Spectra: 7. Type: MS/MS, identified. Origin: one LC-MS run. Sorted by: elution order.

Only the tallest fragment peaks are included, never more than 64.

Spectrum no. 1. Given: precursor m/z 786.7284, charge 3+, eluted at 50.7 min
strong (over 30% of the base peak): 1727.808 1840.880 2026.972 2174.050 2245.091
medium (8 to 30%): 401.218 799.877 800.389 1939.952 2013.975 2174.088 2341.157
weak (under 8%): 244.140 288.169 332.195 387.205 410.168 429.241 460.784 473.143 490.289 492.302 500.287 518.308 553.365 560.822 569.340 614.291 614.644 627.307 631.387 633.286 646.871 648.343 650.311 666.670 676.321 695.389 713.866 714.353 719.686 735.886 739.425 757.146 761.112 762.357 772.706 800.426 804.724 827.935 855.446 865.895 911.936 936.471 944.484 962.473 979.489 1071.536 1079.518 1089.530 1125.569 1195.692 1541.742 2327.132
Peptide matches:
#1 IAFSVIEGDQQTTNDADRIHK 0.99
Theoretical neutral mass: 2357.1612 Da | Species: Flavobacterium johnsoniae | Residues whose order the peaks leave open: Q10-D15, A16-D17, R18-K21
Matched peaks:
ion	m/z
b3	332.195
b4-H2O	401.218
b5-H2O	500.287
y4	553.365
b6	631.387
y12++	713.866
y6	739.425
y13-H2O++	762.357
y14++	799.877
y16-H2O++	911.936
y13	1541.742
y15	1727.808
y16	1840.880
y17	1939.952
y18	2026.972
y19	2174.050
y20	2245.091

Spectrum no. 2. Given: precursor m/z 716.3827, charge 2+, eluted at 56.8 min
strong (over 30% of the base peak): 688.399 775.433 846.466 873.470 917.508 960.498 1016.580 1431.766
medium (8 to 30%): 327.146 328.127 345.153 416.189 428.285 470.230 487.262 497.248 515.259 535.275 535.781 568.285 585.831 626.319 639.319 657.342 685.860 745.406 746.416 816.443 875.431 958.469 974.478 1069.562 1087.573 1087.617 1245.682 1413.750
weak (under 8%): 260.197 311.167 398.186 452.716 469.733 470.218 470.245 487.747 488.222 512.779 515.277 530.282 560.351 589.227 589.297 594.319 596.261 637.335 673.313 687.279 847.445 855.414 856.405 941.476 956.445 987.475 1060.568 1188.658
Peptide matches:
#1 WGTAVAASPYPIAK 0.99
Theoretical neutral mass: 1430.7558 Da | Species: Flavobacterium johnsoniae | Residues whose order the peaks leave open: P9-Y10, P11-K14
Matched peaks:
ion	m/z
b3-H2O	327.146
b3	345.153
b4-H2O	398.186
b4	416.189
y4	428.285
a5	487.262
b5-H2O	497.248
b5	515.259
b6-H2O	568.285
y12-H2O++	585.831
b7-H2O	639.319
b7	657.342
y6	688.399
y7	775.433
y8	846.466
y9	917.508
y10	1016.580
y11	1087.617
y12	1188.658
y13	1245.682
p	1431.766
Apparently also in the isolation window: VSIDKDNTTIVSGAGEADIIK [z=3] - y2 260.197, y7 745.406, y8 816.443, y9 873.470, y10 960.498, b9 974.478

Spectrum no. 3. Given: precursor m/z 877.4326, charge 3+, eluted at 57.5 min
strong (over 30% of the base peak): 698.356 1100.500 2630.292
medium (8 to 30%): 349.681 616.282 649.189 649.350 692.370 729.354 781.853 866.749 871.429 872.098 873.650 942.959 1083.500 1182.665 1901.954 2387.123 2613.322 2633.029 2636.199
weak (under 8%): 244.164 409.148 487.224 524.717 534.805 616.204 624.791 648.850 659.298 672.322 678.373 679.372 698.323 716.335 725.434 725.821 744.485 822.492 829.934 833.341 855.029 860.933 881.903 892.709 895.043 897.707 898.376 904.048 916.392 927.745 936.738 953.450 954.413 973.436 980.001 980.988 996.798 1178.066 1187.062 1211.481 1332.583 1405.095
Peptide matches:
#1 LVNRLEETINNSFQQDGGENQPK 0.90
Theoretical neutral mass: 2629.2732 Da | Species: Flavobacterium johnsoniae | Residues whose order the peaks leave open: L1-E6, E7-I9, Q15-D16, G18-Q21, P22-K23
Matched peaks:
ion	m/z
y2	244.164
b9++	534.805
b11++	648.850
b11++ iso1	649.350
y12-NH3++	659.298
y6	672.322
b12++	692.370
b6	725.434
y7	729.354
y14++	781.853
b14++	829.934
p-H2O+++	871.429
b16-NH3++	942.959
y17++	953.450
y9-H2O	954.413
b17++	980.001
y10	1100.500
b10	1182.665
b16	1901.954
b21	2387.123
p	2630.292

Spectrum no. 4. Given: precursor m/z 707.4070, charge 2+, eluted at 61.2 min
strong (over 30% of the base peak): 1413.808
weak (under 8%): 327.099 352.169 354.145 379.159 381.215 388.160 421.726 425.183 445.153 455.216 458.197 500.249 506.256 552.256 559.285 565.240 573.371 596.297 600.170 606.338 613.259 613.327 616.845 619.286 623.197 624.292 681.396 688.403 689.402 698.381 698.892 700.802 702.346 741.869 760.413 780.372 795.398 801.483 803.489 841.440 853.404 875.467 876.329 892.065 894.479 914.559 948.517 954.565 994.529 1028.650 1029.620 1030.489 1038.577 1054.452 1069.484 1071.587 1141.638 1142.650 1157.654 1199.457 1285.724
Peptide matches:
#1 KEQNLIDTLAIR 0.90
Theoretical neutral mass: 1412.7987 Da | Species: Flavobacterium johnsoniae | Residues whose order the peaks leave open: E2-N4, T8-R12
Matched peaks:
ion	m/z
b4	500.249
y5	573.371
b5-NH3	596.297
b5	613.327
y6	688.403
p-NH3++	698.892
y7	801.483
b7	841.440
y8	914.559
y11	1285.724
p	1413.808

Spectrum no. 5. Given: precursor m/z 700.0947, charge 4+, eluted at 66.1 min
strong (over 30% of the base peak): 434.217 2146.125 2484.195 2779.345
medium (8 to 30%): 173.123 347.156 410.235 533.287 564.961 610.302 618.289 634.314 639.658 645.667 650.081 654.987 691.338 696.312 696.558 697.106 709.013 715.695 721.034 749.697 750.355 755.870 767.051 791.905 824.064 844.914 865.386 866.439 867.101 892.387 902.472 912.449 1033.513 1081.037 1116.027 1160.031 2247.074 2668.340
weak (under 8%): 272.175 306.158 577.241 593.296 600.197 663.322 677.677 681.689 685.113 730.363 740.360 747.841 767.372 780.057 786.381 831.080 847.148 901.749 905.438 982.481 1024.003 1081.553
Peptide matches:
#1 EALEGHPELELTHIHLNDDTVAGMR 0.90
Theoretical neutral mass: 2796.3501 Da | Species: Flavobacterium johnsoniae | Residues whose order the peaks leave open: E4-H6, P7-E8, L9-E10, L11-T20, A22-G23, M24-R25
Matched peaks:
ion	m/z
y2	306.158
y4	434.217
y5	533.287
y15+++	564.961
y17+++	645.667
y23++++	650.081
y19+++	721.034
b15-H2O++	844.914
y23+++	866.439
y18-NH3++	1024.003
y19++	1081.037
b20-H2O	2247.074
y22	2484.195
y24	2668.340

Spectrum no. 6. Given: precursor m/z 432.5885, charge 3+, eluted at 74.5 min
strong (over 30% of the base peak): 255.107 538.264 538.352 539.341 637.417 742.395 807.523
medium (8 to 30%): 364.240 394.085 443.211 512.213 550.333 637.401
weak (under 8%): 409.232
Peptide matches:
#1 NFLNGLVIHLR 0.90
Theoretical neutral mass: 1294.7510 Da | Residues whose order the peaks leave open: N1-N4, G5-L6, I8-R11
Matched peaks:
ion	m/z
y4	538.352
y5	637.417
y7	807.523

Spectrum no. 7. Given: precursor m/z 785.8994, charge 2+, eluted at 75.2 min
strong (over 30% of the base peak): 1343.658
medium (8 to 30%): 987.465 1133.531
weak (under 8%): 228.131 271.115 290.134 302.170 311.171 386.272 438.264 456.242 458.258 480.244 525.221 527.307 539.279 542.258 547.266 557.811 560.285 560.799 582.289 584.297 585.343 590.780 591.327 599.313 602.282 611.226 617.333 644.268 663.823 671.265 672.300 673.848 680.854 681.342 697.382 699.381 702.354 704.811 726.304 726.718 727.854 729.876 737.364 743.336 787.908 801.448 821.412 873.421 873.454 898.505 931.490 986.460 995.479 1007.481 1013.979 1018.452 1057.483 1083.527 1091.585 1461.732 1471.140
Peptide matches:
#1 VQPLFNFSGTFADK 0.90
Theoretical neutral mass: 1569.7827 Da | Species: Flavobacterium johnsoniae | Residues whose order the peaks leave open: V1-Q2, P3-L4, F7-T10, F11-K14
Matched peaks:
ion	m/z
b2	228.131
b4	438.264
y4	480.244
b5	585.343
y12-NH3++	663.823
b6	699.381
y13-NH3++	727.854
y9	986.460
y10	1133.531
y12	1343.658

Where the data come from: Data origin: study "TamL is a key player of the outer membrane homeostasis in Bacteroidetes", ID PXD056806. Biological source: Flavobacterium johnsoniae. The proteins were cleaved with trypsin. Recorded on timsTOF Pro.